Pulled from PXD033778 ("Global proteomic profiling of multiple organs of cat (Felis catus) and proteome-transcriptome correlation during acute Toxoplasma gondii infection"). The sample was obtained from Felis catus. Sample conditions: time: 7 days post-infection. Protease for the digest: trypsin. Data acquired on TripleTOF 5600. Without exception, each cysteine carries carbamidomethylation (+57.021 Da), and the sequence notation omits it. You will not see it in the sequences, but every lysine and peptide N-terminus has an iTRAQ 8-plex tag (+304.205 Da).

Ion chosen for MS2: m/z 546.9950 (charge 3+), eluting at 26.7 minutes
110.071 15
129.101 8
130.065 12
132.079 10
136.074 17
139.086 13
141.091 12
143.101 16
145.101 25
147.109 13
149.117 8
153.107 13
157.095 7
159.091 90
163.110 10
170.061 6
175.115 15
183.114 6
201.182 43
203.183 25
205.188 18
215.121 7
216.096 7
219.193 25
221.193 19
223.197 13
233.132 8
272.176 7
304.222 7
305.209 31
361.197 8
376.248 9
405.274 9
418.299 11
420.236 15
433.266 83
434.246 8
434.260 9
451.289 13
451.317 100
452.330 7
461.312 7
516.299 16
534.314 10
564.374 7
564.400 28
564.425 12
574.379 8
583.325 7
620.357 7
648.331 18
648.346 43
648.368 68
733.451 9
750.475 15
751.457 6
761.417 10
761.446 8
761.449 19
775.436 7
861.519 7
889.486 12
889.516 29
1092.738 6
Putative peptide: QTNLQWIK
Assignment confidence: 0.99
PTMs: only the fixed ones
Monoisotopic mass: 1637.9714 Da
Explained intensity: 45%
Bond coverage: 7 of 7
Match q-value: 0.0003
Species: Felis catus
Measured neutral mass: 1637.963 Da
Order not fixed by the main ion series: none
Peak annotations: 159.091 immonium W | 216.096 internal TN | 305.209 tag ion | 405.274 a1+ | 433.266 b1+ | 451.317 y1+ | 516.299 b2-H2O+ | 534.314 b2+ | 564.400 y2+ | 620.357 a3+ | 648.368 b3+ | 733.451 y3-NH3+ | 750.475 y3+ | 761.446 b4+ | 861.519 y4-NH3+ | 889.516 b5+